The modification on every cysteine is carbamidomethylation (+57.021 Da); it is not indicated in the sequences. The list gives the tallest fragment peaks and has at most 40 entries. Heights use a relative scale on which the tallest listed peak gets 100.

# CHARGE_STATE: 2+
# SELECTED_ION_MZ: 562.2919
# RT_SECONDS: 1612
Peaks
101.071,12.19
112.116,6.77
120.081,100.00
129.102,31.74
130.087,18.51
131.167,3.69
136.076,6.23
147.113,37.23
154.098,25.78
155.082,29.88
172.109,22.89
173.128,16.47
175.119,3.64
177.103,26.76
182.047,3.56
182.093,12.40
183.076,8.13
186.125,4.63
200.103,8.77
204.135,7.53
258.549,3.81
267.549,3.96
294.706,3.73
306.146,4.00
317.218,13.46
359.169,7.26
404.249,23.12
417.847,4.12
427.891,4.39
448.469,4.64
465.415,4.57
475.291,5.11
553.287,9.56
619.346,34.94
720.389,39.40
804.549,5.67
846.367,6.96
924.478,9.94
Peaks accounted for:
- 101.071: a1+
- 120.081: immonium F
- 129.102: y1-H2O+
- 130.087: y1-NH3+
- 147.113: y1+
- 172.109: a2+
- 182.093: b2-H2O+
- 183.076: b2-NH3+
- 200.103: b2+
- 306.146: int(GFT)
- 317.218: y3+
- 404.249: y4+
- 475.291: y5+
- 553.287: prec-H2O++
- 619.346: y7+
- 720.389: y8+
- 846.367: b10-H2O+
- 924.478: y10+
Candidate: QAGFTGSASGIK
ID confidence: very strong
Modifications: none
Elemental formula: C48H78N14O17
Protein match: DbpA RNA-binding protein (TPE_1195, S5ZU45)
Neutral mass: 1122.569 Da
Order not shown by the fragments: Q1-A2, G3-F4, G6-S7, G10-I11

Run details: Experimental condition: organism: Treponema pedis; material: cell pellet. Digestion enzyme: trypsin. Instrument | Q Exactive.